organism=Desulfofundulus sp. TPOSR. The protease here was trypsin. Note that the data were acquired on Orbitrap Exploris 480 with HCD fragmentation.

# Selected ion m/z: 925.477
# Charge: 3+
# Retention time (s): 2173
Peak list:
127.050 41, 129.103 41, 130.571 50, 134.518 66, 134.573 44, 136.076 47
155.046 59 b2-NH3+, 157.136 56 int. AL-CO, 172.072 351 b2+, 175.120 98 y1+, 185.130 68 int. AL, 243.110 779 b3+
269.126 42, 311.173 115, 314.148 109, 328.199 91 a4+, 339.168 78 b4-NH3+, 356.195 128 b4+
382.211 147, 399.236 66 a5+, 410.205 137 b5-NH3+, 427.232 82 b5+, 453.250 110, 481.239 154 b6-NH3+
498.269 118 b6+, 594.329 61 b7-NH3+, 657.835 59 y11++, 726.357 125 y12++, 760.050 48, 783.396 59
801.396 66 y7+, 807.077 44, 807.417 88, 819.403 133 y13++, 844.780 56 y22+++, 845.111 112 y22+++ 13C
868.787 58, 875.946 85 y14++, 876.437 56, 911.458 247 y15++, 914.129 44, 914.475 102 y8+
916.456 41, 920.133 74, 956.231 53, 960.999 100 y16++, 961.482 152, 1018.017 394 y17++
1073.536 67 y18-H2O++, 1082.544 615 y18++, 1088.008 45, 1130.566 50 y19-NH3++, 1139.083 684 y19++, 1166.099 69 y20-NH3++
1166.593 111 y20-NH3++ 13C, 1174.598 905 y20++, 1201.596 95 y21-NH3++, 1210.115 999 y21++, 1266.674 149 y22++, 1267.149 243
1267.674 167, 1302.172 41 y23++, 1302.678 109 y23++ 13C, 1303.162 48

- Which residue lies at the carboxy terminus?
  R, that is, arginine.

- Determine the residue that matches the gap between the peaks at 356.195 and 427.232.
  Here the gap is 71.037, a match for alanine (A) with its residue mass of 71.037.

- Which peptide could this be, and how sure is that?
  GNALAALENVALWHERDISHSSVER (0.99)